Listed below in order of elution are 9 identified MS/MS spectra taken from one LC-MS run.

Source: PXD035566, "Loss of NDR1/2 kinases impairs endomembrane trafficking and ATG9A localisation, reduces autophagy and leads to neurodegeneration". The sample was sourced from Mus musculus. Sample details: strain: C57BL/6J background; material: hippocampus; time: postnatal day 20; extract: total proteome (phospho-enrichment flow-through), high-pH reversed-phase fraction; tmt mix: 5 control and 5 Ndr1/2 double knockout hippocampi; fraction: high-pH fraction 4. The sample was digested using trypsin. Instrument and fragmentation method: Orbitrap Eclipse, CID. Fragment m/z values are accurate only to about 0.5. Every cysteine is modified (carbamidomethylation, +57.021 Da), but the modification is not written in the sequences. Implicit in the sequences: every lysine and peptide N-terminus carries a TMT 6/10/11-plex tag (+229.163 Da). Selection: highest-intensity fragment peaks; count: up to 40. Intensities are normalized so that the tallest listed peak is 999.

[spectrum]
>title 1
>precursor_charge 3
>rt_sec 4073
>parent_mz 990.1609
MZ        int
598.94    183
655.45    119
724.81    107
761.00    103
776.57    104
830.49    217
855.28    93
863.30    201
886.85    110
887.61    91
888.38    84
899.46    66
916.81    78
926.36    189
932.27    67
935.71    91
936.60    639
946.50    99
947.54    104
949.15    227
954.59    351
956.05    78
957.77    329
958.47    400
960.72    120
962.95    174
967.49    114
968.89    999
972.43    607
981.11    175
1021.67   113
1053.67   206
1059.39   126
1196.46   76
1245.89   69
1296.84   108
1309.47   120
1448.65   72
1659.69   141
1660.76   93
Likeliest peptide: M(+15.99)PETNQLHLPNPSSQADSPSSEK
Probability correct: 90%
Lower-ranked matches: none in contention
Fragment assignments: {"830.49": "y14^2+", "1053.67": "b17^2+", "863.30": "y6", "598.94": "b8^2+", "1659.69": "y14", "1059.39": "b7", "1309.47": "b9", "960.72": "b15^2+", "655.45": "b9^2+", "886.85": "y15^2+", "1296.84": "y22^2+ or b22^2+", "724.81": "y12^2+", "761.00": "b11^2+", "946.50": "y16-H2O^2+ or b6", "1660.76": "y14 isotope", "1196.46": "b8", "1448.65": "y12"}

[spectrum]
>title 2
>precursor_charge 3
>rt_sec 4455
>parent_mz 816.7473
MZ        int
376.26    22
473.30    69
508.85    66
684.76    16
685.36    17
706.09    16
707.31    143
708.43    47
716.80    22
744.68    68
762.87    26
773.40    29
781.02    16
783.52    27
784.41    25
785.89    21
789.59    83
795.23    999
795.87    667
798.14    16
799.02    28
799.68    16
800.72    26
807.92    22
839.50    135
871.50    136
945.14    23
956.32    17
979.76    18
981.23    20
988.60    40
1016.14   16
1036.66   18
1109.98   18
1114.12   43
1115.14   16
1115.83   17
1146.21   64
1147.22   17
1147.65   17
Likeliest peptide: EECPRPM(+15.99)SISPPDFSPK
Probability correct: 90%
Lower-ranked matches: none in contention
Fragment assignments: {"707.31": "y4", "871.50": "b13^2+", "473.30": "y2", "508.85": "y7^2+", "708.43": "y4 isotope", "988.60": "b15^2+", "945.14": "b14^2+", "376.26": "y1"}

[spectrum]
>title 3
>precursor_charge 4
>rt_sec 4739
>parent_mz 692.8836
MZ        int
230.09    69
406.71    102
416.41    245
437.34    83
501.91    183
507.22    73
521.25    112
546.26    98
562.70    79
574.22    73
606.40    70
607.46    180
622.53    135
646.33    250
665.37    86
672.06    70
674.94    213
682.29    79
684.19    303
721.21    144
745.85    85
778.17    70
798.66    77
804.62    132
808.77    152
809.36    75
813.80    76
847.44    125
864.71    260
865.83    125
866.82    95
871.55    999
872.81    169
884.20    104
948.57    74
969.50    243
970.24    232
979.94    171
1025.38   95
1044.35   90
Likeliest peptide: DKEPLTAYNFEEQVNRK
Probability correct: 99%
Lower-ranked matches: none in contention
Fragment assignments: {"864.71": "y12^2+", "646.33": "y3", "416.41": "b3^2+", "969.50": "y14^2+", "501.91": "y6^2+", "607.46": "b7^2+", "521.25": "b5^2+", "884.20": "b11^2+", "745.85": "b9^2+", "437.34": "y5^2+", "798.66": "b16^3+", "813.80": "y11^2+", "948.57": "b12^2+"}

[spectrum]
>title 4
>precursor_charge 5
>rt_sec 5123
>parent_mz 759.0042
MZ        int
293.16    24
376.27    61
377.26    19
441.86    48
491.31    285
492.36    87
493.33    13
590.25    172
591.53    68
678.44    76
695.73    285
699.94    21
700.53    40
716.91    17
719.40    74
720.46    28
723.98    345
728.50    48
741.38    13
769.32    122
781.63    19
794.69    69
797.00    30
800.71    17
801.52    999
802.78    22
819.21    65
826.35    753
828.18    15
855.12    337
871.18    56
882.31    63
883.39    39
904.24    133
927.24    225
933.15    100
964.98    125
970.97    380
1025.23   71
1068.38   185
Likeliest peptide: RATTEDRNTALETLHQNSITQVSIYEVDK
Probability correct: 90%
Lower-ranked matches: none in contention
Fragment assignments: {"970.97": "b24^3+", "695.73": "y16-H2O^3+", "491.31": "y2", "927.24": "y14^2+", "590.25": "y3", "904.24": "b22^3+", "933.15": "b23^3+", "492.36": "y2 isotope", "719.40": "y4", "591.53": "y8^2+", "376.27": "y1", "441.86": "y5^2+", "720.46": "y4 isotope", "377.26": "y1 isotope"}

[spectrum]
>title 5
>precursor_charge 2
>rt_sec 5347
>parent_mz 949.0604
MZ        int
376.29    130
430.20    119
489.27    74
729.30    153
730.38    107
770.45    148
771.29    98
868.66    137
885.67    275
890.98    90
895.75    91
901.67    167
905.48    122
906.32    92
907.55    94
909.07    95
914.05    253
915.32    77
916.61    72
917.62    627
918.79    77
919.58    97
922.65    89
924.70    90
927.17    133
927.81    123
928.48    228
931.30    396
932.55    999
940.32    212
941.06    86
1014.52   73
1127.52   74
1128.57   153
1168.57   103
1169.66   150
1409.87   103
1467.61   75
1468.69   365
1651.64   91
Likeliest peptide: TVPSDNAVNPAILK
Probability correct: 90%
Lower-ranked matches: none in contention
Fragment assignments: {"729.30": "b5", "770.45": "y5", "376.29": "y1", "430.20": "b2", "1168.57": "y9", "1467.61": "y12", "1127.52": "b9", "489.27": "y2"}

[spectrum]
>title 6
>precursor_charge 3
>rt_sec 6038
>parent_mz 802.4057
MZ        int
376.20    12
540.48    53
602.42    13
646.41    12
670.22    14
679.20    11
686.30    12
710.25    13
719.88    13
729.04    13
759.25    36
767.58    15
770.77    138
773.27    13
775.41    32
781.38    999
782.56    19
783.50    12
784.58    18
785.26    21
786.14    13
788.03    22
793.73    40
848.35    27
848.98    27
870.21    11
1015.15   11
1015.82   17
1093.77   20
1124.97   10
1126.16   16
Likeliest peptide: M(+15.99)AFDEEVGSDSAELFRK
Probability correct: 90%
Lower-ranked matches: none in contention
Fragment assignments: {"540.48": "y7^2+", "848.35": "y13^2+"}

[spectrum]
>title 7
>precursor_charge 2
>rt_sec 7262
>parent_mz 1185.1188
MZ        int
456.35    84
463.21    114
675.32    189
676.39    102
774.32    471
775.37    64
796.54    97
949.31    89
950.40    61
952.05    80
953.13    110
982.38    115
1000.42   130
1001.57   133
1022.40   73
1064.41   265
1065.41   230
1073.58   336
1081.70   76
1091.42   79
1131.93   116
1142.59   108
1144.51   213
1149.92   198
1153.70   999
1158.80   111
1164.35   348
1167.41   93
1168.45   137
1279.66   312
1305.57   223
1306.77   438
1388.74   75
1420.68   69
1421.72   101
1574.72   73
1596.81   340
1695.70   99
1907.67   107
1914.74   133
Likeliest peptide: IM(+15.99)VGSTDDPSVFSLPDSK
Probability correct: 90%
Lower-ranked matches: none in contention
Fragment assignments: {"1064.41": "b8", "1305.57": "y10", "675.32": "y4", "463.21": "y2", "676.39": "y4 isotope", "949.31": "b7", "1022.40": "y7", "1420.68": "y11", "950.40": "b7 isotope"}

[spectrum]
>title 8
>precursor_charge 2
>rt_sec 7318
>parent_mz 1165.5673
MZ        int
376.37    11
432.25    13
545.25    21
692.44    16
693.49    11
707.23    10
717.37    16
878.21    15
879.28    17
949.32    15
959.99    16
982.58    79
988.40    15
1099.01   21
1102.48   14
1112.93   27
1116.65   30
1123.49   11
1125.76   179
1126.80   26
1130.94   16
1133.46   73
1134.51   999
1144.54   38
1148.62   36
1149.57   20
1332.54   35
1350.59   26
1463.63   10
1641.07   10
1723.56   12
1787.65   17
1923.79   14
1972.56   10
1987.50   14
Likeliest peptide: DSIFGENM(+15.99)NELQTFVANR
Probability correct: 90%
Lower-ranked matches: none in contention
Fragment assignments: {"545.25": "b3"}

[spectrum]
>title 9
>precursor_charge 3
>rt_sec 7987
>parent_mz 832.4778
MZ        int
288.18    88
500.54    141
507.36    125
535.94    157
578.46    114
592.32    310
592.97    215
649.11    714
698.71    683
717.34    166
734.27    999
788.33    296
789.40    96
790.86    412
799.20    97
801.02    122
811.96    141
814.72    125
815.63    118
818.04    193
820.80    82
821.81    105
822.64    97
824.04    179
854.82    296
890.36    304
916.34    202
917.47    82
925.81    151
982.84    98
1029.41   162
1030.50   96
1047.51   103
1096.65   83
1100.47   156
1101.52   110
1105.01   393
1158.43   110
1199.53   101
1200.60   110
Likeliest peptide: GEKPEALIVALQAANEDLR
Probability correct: 99%
Lower-ranked matches: none in contention
Fragment assignments: {"734.27": "b10^2+", "649.11": "b8^2+", "698.71": "b9^2+", "790.86": "b11^2+", "1105.01": "y18^2+ or b17^2+", "592.32": "b7^2+", "890.36": "b13^2+", "854.82": "b12^2+", "788.33": "y7", "916.34": "y8", "717.34": "y6", "1029.41": "y9", "535.94": "b6^2+", "1100.47": "y10", "925.81": "b14^2+", "500.54": "b5^2+", "1101.52": "y10 isotope", "1047.51": "b16^2+", "1199.53": "y11", "982.84": "b15^2+", "1030.50": "y9 isotope", "789.40": "y7 isotope", "288.18": "y2", "917.47": "y8 isotope"}